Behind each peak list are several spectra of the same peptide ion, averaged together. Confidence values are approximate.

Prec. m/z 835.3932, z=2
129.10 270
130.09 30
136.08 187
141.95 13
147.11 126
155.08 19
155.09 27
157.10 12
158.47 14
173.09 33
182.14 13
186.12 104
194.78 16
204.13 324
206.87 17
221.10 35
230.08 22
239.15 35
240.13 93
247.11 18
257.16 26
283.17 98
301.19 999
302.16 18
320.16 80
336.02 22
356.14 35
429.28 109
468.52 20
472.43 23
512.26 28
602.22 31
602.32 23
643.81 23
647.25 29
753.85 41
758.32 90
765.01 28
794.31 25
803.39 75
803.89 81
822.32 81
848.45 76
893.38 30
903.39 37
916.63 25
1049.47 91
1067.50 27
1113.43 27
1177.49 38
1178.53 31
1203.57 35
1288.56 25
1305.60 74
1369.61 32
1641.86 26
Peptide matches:
#1 VGYM[+15.9949]H[+15.9949]W[+15.9949]YQQKPGK (prob. 99%)
Mods: oxidation on M4, oxidation on H5 and oxidation on W6
Theoretical neutral mass: 1668.7719 Da
Share of listed intensity explained: 77%
Bond coverage: 9 of 12
Identified fragments: {"y1": 147.11, "y2": 204.13, "y3": 301.19, "y4": 429.28, "y7": 848.45, "y9": 1203.57, "b2": 157.10, "b3": 320.16, "b6": 822.32, "b8": 1113.43, "b10": 1369.61, "y1-NH3": 130.09, "y2-H2O": 186.12, "y3-H2O": 283.17, "b5-H2O": 602.22, "b6-CH4SO": 758.32, "b9-CH4SO": 1177.49, "b10-CH4SO": 1305.60, "a2": 129.10, "p-CH4SO^2+": 803.39, "internal-PG": 155.08, "internal-QK": 257.16, "internal-H[+15.9949]W[+15.9949]": 356.14, "Y immonium": 136.08, "p-CH4SO^2+ M+1": 803.89}

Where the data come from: MS/MS fragmentation: HCD.